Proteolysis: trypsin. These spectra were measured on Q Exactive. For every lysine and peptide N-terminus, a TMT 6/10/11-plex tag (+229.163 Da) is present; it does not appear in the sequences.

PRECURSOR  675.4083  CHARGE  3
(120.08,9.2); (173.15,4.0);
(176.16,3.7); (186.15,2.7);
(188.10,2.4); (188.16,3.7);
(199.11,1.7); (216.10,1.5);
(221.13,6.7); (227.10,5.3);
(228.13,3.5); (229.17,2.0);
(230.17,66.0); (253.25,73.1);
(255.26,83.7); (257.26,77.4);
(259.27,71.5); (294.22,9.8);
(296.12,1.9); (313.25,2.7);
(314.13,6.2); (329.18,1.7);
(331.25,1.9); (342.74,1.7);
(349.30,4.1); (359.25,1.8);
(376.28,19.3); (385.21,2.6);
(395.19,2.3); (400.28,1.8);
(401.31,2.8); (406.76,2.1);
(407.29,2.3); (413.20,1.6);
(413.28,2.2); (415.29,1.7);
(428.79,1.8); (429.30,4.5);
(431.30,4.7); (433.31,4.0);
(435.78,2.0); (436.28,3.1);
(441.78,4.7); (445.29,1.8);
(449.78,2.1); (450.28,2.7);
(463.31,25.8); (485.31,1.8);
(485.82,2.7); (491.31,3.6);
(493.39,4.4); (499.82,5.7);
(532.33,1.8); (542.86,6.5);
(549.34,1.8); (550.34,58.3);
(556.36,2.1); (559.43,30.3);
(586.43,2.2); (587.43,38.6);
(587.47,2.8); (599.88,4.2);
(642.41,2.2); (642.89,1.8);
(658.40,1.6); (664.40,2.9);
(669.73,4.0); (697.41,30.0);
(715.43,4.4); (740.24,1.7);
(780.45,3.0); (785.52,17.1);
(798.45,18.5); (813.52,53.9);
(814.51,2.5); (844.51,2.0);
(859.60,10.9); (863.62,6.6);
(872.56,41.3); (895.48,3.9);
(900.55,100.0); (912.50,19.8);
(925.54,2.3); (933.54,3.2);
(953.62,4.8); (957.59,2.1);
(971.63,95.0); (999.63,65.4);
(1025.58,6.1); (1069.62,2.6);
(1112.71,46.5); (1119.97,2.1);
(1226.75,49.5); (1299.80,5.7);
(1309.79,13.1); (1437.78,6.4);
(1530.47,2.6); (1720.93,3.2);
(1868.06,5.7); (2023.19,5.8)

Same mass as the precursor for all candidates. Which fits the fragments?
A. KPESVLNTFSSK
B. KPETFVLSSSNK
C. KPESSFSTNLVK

Selected: A, KPESVLNTFSSK. The matched b and y ions number 17 for A, 6 for B and 7 for C.

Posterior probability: 0.99
Ions assigned: 120.08 is imm. F; 188.10 is internal-NT-CO; 199.11 is internal-PE-CO; 216.10 is internal-NT; 227.10 is internal-PE; 228.13 is internal-LN; 230.17 is cleaved tag; 294.22 is b1++; 296.12 is internal-PES-H2O; 314.13 is internal-PES; 329.18 is internal-LNT; 342.74 is b2++; 359.25 is y1-NH3+; 376.28 is y1+; 413.20 is internal-PESV; 441.78 is b4-H2O++; 445.29 is y2-H2O+; 463.31 is y2+; 491.31 is b5-H2O++; 532.33 is y3-H2O+; 550.34 is y3+; 559.43 is a1+; 587.43 is b1+; 664.40 is b8++; 669.73 is precursor-NH3+++; 697.41 is y4+; 780.45 is y5-H2O+; 798.45 is y5+; 813.52 is b3+; 872.56 is a4+; 895.48 is y6-NH3+; 900.55 is b4+; 912.50 is y6+; 971.63 is a5+; 999.63 is b5+; 1025.58 is y7+; 1112.71 is b6+; 1226.75 is b7+; 1309.79 is b8-H2O+; 1437.78 is y11+